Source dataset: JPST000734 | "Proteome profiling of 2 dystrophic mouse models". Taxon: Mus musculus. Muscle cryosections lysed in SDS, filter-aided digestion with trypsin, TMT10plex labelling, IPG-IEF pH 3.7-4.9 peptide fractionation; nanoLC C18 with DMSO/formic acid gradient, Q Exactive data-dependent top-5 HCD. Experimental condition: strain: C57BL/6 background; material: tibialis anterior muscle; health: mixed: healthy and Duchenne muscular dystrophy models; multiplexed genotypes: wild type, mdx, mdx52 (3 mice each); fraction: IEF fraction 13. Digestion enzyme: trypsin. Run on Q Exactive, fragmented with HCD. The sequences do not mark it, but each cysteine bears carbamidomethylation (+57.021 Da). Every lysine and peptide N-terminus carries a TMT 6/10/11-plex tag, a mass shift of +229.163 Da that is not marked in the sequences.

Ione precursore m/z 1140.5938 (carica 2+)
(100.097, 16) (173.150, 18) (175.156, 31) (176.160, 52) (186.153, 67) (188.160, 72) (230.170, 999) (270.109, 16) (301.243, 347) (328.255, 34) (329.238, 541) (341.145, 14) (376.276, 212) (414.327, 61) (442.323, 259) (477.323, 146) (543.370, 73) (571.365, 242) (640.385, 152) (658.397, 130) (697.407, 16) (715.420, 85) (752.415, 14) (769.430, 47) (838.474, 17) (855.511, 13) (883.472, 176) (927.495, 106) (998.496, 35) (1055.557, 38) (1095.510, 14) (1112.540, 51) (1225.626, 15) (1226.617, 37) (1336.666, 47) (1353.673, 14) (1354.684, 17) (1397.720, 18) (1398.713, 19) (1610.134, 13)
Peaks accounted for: 376.276 y1 +K, 477.323 y2 +T, 640.385 y3 +Y, 769.430 y4 +E, 883.472 y5 +N, 998.496 y6 +D, 1112.540 y7 +N, 1225.626 y8 +L, 1353.673 y9 +Q, 329.238 b1 +V, 442.323 b2 +I, 571.365 b3 +E, 658.397 b4 +S, 715.420 b5 +G, 927.495 b7 +PD, 1055.557 b8 +Q, 1397.720 b11 +LND, 1095.510 y7-17, 1336.666 y9-17, 697.407 b5-18, 301.243 a1, 414.327 a2, 543.370 a3, 270.109 internal GPD, 341.145 internal PDQ, 230.170 tag ion, 1354.684 y9 iso1, 1398.713 b11 iso1
Peptide: VIESGPDQLNDNEYTK (confidence 99%)
Mods: only the fixed ones; Chemical formula: C93[13C]8H160N22[15N]2O35; Calculated mass: 2279.1687 Da; Error: +1.9 ppm; Explained intensity: 91%; From protein: [Pyruvate dehydrogenase [acetyl-transferring]]-phosphatase 1, mitochondrial (Pdp1, Q3UV70); Location: 368-383; Organism: Mus musculus; Measured neutral mass: 2279.173 Da; Order not shown by the fragments: P6-D7